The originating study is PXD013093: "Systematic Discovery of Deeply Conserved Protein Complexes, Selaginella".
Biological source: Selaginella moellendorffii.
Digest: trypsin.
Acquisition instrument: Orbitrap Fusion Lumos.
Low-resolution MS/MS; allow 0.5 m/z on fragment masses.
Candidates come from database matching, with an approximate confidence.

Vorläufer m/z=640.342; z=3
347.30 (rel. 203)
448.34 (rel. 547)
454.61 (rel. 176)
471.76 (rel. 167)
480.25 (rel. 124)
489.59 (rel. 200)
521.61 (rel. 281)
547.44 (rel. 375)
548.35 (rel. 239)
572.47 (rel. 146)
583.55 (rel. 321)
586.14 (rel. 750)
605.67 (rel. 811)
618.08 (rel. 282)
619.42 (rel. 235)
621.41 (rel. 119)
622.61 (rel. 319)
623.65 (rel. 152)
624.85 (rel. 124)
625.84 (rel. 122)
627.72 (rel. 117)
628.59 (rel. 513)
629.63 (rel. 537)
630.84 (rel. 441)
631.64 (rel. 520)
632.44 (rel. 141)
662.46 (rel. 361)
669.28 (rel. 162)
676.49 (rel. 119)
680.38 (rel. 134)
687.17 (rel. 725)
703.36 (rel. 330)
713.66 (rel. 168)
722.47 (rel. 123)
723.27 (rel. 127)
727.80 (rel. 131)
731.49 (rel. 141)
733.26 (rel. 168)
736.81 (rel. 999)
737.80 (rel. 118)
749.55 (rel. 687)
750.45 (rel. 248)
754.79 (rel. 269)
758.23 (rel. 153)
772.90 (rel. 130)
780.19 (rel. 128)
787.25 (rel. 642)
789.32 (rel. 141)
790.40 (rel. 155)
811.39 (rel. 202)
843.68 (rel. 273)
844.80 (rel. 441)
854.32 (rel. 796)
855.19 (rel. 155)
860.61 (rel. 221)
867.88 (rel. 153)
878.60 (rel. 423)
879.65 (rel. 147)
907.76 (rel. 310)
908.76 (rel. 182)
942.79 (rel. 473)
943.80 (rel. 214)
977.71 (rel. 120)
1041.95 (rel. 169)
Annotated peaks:
736.81	b13²⁺
586.14	b10²⁺
687.17	b12²⁺
749.55	y7
787.25	b14²⁺
448.34	y4
629.63	b11²⁺
942.79	b8
844.80	b15²⁺
878.60	y8
547.44	y5
662.46	y6
583.55	b5
521.61	b9²⁺
843.68	b7
750.45	y7 13C
943.80	b8 13C
347.30	y3
489.59	y9²⁺
669.28	y12²⁺
879.65	y8 13C
731.49	y7-H2O
977.71	y9
Best match: KIVELPYVVESDVTDGR
Conf.: very high
Competing matches: -
Modified residues: none | Molecular formula: C85H139N21O29 | Theoretical neutral mass: 1918.0048 Da | Observed mass: 1918.004 Da | Stretches of unproven order: K1-L5, P6-Y7, G16-R17